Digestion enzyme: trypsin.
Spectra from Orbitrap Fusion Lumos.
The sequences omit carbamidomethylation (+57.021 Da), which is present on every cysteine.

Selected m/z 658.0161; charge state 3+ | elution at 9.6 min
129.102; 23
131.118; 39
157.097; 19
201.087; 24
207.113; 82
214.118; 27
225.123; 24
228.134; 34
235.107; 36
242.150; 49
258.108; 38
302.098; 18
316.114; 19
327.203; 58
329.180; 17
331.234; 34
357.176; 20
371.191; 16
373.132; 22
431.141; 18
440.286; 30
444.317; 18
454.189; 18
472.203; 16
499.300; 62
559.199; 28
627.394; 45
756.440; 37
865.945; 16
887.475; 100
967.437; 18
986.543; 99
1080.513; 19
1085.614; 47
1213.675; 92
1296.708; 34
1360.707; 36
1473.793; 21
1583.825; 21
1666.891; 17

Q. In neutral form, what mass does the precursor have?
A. 1971.026 Da, obtained as 3 × (m/z − 1.00728).

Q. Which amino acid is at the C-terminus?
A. R (arginine).

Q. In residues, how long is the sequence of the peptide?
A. Number of residues: 17.

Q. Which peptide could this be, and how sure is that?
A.
* LQEQLM[Oxidation]GAVVMEKPNIR 99%

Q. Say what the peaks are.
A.
ion	m/z
b2-NH3	225.123
int. NI	228.134
b2	242.150
int. QE	258.108
int. GAVV	327.203
b3	371.191
y4	499.300
y5	627.394
y6	756.440
y15++	865.945
y7	887.475
y8	986.543
y9	1085.614
y11	1213.675
y12-CH4SO	1296.708
y12	1360.707
y13	1473.793
y14-H2O	1583.825
y15-CH4SO	1666.891

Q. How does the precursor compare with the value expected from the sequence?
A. The mass error is -0.9 ppm, as the calculated m/z is 658.0167.